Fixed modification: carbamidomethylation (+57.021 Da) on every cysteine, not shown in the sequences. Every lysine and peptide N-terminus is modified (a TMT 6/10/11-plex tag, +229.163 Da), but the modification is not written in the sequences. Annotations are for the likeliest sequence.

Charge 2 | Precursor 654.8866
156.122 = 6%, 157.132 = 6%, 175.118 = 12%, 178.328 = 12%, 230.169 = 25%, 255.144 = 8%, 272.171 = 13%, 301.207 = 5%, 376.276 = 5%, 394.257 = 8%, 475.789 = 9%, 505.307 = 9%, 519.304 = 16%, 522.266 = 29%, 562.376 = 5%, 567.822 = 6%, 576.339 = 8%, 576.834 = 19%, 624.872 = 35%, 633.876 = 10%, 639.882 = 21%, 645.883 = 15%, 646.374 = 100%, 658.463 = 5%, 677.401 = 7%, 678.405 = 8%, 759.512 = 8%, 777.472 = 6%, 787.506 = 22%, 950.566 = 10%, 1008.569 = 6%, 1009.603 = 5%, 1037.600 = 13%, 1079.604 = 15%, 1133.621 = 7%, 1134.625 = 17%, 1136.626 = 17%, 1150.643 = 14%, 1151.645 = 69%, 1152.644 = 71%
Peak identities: 175.12 (y1), 272.17 (y2), 522.27 (y4), 1008.57 (y6), 301.21 (b1), 658.46 (b2), 787.51 (b3), 950.57 (b4), 475.79 (b4++), 1037.60 (b5), 519.30 (b5++), 255.14 (y2-NH3), 759.51 (a3), 1009.60 (a5), 645.88 (prec-H2O++), 646.37 (prec-NH3++), 230.17 (whole tag)
Rank 1: AKEYSPR
Posterior probability: 99%
Lower-ranked matches: none close
Chemical formula: C53[13C]8H99N13[15N]2O16 | Bond coverage: 6 of 6 | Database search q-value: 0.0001 | From protein: Holocytochrome c-type synthase (HCCS, P53701) | Location: 189-195 | Residues whose order the peaks leave open: none

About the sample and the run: Taxonomy: Homo sapiens. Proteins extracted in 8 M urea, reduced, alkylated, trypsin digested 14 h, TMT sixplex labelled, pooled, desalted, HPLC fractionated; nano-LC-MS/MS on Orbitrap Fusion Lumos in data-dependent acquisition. The sample: material: cultured cells. Protease used: trypsin. Acquisition: HCD on Orbitrap Fusion Lumos.